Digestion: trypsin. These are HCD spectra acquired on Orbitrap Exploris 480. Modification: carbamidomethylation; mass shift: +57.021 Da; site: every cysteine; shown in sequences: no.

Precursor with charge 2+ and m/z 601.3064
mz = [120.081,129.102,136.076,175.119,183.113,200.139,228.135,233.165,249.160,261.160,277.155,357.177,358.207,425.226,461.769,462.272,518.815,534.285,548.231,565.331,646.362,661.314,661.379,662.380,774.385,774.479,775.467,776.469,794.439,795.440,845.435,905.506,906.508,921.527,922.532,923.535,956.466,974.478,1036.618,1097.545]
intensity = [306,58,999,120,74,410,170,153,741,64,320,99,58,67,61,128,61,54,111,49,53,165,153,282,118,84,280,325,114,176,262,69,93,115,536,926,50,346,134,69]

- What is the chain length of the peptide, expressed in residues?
  Peptide length = 10 residues.

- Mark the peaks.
  m/z 175.12: y_1 +R
m/z 548.23: y_4 +EED
m/z 661.31: y_5 +L
m/z 845.44: y_7 +AL
m/z 974.48: y_8 +E
m/z 228.14: b_2 +NL
m/z 357.18: b_3 +E
m/z 956.47: y_8-H2O
m/z 200.14: a_2

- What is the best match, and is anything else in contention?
  NLEALLEEDR
Conf.: very high, 99%

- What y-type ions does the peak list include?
  y1, y4, y5, y7 and y8.

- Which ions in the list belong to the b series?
  b2 and b3.